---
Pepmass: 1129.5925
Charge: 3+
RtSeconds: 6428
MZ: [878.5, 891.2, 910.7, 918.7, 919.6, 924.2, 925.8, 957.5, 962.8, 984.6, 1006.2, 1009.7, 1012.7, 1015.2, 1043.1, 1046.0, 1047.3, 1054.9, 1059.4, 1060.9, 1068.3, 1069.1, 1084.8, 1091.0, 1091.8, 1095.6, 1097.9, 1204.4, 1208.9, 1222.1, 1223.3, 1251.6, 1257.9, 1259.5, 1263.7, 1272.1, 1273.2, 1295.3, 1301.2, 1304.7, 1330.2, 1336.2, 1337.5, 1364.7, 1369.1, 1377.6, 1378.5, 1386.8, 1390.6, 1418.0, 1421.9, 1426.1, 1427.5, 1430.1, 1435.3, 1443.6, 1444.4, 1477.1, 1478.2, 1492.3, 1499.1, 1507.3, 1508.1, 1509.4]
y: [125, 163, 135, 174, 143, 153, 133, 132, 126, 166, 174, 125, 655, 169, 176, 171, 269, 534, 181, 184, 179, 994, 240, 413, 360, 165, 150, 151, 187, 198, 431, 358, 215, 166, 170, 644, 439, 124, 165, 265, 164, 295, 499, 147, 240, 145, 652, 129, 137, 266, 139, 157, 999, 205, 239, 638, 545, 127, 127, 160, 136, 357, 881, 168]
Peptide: DTAFTPEERQKFEISSRLPPIVETLQQQV (confidence 99%)
Molecular formula: C150H240N40O49
Monoisotopic mass: 3385.7518 Da
Error: +1.1 ppm
Protein match: NAD-dependent malic enzyme (mae2, P40375)
Residues: 27-55
Taxon: Schizosaccharomyces pombe
Precursor neutral mass: 3385.756 Da
Interpreted peaks: {"b8 or b23³⁺": 891.2, "b21²⁺": 1222.1, "y11": 1251.6, "b22²⁺": 1272.1, "b23²⁺": 1336.2, "y12": 1364.7, "b24²⁺": 1386.8, "b25²⁺": 1443.6, "y25²⁺": 1477.1, "b26²⁺": 1507.3}

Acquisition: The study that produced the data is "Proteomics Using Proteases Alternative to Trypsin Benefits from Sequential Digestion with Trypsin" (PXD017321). Organism of origin: Schizosaccharomyces pombe OY26. The study compares proteases alternative to trypsin (elastase, AspN, GluC, chymotrypsin, proteinase K), alone or in sequential digestion with trypsin, for protein identification and sequence coverage in fission yeast whole cell lysates. The runs deposited here are replicate digests of one lysate with AspN or GluC. Protease used: Asp-N. The instrument in this experiment was LTQ Orbitrap Elite; ions were fragmented by CID. Fragment tolerance: 0.5 m/z.